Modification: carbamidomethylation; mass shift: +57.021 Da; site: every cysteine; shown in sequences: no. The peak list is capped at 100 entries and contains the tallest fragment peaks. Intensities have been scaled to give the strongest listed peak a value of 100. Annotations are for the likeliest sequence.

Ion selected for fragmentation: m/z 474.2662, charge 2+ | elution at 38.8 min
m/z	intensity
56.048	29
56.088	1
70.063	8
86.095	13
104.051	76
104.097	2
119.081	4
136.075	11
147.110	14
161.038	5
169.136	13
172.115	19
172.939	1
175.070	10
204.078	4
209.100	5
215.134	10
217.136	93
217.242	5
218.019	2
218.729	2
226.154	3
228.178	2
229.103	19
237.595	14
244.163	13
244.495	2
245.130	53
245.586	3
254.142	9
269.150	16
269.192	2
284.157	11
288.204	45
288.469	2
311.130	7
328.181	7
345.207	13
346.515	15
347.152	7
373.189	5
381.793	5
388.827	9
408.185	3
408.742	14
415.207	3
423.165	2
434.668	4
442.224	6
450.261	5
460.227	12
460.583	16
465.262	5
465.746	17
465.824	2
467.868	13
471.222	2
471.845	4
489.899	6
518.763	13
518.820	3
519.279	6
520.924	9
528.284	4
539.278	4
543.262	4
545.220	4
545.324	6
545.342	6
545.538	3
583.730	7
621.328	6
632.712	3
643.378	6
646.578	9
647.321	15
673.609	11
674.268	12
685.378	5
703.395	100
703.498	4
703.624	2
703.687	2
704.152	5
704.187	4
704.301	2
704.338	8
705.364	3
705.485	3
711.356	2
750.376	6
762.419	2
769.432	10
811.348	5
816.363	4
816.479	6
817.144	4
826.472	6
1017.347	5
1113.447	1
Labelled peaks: 147.11 = y(1) +K | 244.16 = y(2) +P | 345.21 = y(3) +T | 545.32 = y(5) +SI | 703.40 = y(7) +GT | 816.48 = y(8) +I | 408.74 = y(8)(2+) | 245.13 = b(2) +MI | 226.15 = y(2)-H2O | 328.18 = y(3)-NH3 | 685.38 = y(7)-H2O | 217.14 = a(2) | 465.26 = prec-H2O(2+) | 465.75 = prec-NH3(2+) | 70.06 = Imm-P | 86.10 = Imm-L/I | 104.05 = Imm-M
Peptide: MIGTSITPK
Certainty: high
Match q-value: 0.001
Protein: ABC transporter permease (rbsC2, I3R4M3)
Location: 393-401
Organism: Haloferax mediterranei
Measured neutral mass: 946.518 Da
Order taken from the database: G3-T4, S5-I6

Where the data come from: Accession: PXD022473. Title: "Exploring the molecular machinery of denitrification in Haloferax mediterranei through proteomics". Species sampled: Haloferax mediterranei ATCC 33500. The proteins were cleaved with trypsin. MS2 fragmentation method: CID.